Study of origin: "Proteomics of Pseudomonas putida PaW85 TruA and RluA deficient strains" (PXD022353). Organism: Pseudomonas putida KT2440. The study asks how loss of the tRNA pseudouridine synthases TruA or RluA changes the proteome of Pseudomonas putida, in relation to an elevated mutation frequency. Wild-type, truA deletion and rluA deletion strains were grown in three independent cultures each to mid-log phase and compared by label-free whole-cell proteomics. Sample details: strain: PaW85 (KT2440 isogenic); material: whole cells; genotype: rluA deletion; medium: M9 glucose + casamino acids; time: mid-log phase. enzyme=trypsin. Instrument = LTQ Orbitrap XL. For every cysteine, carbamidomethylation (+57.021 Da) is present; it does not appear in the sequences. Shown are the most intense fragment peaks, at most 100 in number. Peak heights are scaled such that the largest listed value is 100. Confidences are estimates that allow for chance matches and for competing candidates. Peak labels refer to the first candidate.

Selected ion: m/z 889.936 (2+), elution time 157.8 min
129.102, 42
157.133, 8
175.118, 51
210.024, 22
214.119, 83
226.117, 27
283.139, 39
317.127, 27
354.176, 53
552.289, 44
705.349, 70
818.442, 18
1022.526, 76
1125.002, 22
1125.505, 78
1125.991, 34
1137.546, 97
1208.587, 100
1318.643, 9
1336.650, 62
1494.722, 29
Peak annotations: 175.118 is y1, 214.119 is b3, 354.176 is b5-H2O, 705.349 is y6, 818.442 is y7, 1022.526 is y9, 1137.546 is y10, 1208.587 is y11, 1318.643 is y12-H2O, 1336.650 is y12, 1494.722 is y14
Rank 1: AAAASAQADGFISQLSDR
Confidence in the match: 0.99
Formula: C74H119N23O28
Calculated mass: 1777.8595 Da
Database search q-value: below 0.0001